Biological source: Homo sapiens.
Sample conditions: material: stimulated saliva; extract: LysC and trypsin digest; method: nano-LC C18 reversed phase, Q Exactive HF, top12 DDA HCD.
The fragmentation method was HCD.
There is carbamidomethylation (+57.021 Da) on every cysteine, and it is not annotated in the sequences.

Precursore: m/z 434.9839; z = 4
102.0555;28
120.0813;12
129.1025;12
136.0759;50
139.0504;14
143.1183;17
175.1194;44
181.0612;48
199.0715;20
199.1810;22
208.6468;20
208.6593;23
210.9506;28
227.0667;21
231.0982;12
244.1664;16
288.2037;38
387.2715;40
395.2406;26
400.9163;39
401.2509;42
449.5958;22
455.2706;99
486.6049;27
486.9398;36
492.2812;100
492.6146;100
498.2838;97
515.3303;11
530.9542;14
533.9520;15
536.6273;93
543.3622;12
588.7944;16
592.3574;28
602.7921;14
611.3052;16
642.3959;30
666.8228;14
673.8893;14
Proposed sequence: EDEYYRRPLQVLR
ID confidence: near certain
Alternatives: none in contention
Theoretical neutral mass: 1735.9006 Da
Backbone bonds with an ion: 8 of 12
Protein match: Cystatin-S (CST4, P01036)
Location: 60-72
Interpreted peaks:
455.27,y10+++
498.28,y11+++
536.63,y12+++
136.08,imm Y
175.12,y1
401.25,y9+++ M+1
387.27,y3
400.92,y9+++
288.20,y2
102.06,a1
592.36,y9-NH3++
227.07,b2-H2O
602.79,b9-H2O++
666.82,b10-H2O++
673.89,y10-NH3++
515.33,y4